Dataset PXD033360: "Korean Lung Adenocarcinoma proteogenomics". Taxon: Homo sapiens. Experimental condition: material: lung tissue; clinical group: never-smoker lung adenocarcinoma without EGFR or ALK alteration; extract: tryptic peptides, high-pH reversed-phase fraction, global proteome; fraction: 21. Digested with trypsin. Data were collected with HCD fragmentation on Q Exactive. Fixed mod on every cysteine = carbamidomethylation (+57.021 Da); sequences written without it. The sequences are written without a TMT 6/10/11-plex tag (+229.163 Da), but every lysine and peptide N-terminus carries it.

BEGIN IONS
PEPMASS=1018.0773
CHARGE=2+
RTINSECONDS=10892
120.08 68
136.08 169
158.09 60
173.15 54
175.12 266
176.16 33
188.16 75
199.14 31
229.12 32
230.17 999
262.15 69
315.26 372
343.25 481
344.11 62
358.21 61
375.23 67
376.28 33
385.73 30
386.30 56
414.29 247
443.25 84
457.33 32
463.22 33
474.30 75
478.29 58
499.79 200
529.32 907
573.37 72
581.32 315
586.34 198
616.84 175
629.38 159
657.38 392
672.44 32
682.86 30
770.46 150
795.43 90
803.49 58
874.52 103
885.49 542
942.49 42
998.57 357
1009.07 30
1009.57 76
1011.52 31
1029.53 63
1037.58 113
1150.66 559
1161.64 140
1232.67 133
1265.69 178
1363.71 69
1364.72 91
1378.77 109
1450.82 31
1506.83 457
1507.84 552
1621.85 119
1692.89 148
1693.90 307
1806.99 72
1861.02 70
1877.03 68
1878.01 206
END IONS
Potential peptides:
1. LADGAIDLYAMVVVLSR	0.99
Mods: only the fixed ones
Calculated monoisotopic mass: 2034.1386 Da
Error: +0.7 ppm
Matched intensity: 80%
Bond coverage: 16 of 16
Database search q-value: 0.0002
Source protein: Very long-chain specific acyl-CoA dehydrogenase, mitochondrial (ACADVL, P49748)
Protein positions: 568-584
Organism: Homo sapiens
Measured neutral mass: 2034.140 Da
Stretches of unproven order: none
Fragment annotation: y1 175.12, y2 262.15, y3 375.23, y4 474.30, y5 573.37, y6 672.44, y7 803.49, y8 874.52, y9 1037.58, y10 1150.66, y11 1265.69, y12 1378.77, y14 1506.83, y15 1621.85, y16 1692.89, b1 343.25, b2 414.29, b3 529.32, b4 586.34, b5 657.38, b6 770.46, b7 885.49, b8 998.57, b9 1161.64, b10 1232.67, b11 1363.71, b16 1861.02, y1-NH3 158.09, y3-NH3 358.21, a1 315.26, a2 386.30, a5 629.38, prec-H2O(2+) 1009.07, int. VV 199.14, int. ID 229.12, int. DLYA 463.22, imm. Y 136.08, cleaved tag 230.17, b11 M+1 1364.72, y14 M+1 1507.84